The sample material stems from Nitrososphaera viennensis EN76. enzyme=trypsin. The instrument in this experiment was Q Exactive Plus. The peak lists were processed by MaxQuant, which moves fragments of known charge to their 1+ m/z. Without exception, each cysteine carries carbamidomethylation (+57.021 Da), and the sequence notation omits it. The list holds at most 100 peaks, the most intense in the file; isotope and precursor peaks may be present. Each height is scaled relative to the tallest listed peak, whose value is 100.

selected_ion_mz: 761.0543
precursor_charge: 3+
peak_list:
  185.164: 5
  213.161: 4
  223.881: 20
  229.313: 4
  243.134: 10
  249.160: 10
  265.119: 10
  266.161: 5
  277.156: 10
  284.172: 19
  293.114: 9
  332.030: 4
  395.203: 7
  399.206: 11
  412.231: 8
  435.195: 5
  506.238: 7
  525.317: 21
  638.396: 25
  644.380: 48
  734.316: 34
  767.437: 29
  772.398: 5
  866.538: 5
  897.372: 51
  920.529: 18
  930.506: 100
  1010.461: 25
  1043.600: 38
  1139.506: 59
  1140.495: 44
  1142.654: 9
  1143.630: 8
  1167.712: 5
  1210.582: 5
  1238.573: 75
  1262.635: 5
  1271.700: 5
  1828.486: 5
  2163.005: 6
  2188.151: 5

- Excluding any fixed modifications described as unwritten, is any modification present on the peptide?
  None.

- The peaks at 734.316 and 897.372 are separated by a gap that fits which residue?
  The distance between the peaks is 163.056, which fits the residue mass of tyrosine (Y), 163.063.

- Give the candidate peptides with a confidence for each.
  TTRMEDYLEVIYELIQHK
Confidence in the match: 99%
Could also be: nothing close

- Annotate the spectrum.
  185.164 int(VI-CO); 213.161 int(VI); 243.134 int(LE); 249.160 int(YL-CO); 265.119 int(YE-CO); 266.161 y2-H2O+; 277.156 int(YL); 284.172 y2+; 293.114 int(YE); 395.203 y3-NH3+; 412.231 y3+; 525.317 y4+; 638.396 y5+; 734.316 b6+; 767.437 y6+; 897.372 b7+; 930.506 y7+; 1010.461 b8+; 1043.600 y8+; 1139.506 b9+; 1142.654 y9+; 1210.582 a10+; 1238.573 b10+; 1271.700 y10+

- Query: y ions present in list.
  y2, y3, y4, y5, y6, y7, y8, y9 and y10.

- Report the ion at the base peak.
  Peak at m/z 930.506, assigned y7+: the last 7 residues (YELIQHK), charge 1+.